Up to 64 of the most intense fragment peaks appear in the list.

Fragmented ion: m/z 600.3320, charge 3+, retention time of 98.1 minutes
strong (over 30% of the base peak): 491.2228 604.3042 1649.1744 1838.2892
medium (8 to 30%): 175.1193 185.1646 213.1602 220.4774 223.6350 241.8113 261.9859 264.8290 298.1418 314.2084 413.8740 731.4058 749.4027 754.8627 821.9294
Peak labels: 175.12 is y1+ | 491.22 is y5+ | 604.30 is y6+ | 213.16 is b2+ | 314.21 is b3+ | 185.16 is a2+ | 298.14 is internal PAE
Possible sequences:
1) VLTPAEIMNIILGGSDR (90%)
Monoisotopic mass: 1797.9659 Da
Matched intensity: 54%
Bond coverage: 5 of 16
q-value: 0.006

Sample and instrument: Digestion of the proteins employed trypsin. Fragmentation was carried out by HCD.